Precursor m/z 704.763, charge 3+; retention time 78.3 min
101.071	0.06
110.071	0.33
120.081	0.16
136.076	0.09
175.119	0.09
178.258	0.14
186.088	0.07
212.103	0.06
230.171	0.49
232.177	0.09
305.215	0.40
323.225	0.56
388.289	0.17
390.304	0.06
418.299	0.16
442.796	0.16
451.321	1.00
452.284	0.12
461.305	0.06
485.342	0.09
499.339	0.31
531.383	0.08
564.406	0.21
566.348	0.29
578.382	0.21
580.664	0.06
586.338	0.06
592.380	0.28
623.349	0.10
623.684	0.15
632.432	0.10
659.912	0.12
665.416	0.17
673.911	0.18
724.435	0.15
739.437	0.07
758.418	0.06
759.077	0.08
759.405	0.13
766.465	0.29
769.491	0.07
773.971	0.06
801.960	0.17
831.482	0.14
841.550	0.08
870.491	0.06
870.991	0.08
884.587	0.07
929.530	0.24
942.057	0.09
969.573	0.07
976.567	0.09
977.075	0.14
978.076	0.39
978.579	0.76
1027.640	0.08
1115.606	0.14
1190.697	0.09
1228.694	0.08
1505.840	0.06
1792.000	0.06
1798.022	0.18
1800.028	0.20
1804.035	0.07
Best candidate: [TMTpro]-FK[TMTpro]LWYTVDK[TMTpro]
Chance of being right: 99%
Backbone bonds with an ion: 8 of 8
Protein match: NADH-cytochrome b5 reductase 3 (Cyb5r3, Q9DCN2)
Neutral mass: 2111.267 Da
Stretches of unproven order: none
Assigned peaks: 120.081 (imm. F), 136.076 (imm. Y), 305.215 (cleaved tag), 442.796 (b2++), 451.321 (y1), 452.284 (b1), 499.339 (b3++), 566.348 (y2), 592.380 (b4++), 665.416 (y3), 673.911 (b5++), 724.435 (b6++), 766.465 (y4), 773.971 (b7++), 831.482 (b8++), 884.587 (b2), 929.530 (y5), 1115.606 (y6), 1228.694 (y7)

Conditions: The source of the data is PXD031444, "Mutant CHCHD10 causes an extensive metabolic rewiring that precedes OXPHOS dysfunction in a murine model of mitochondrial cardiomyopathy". Source organism: Mus musculus. Enzyme: trypsin. Instrument used: Orbitrap Fusion Lumos. Fragmentation used: HCD.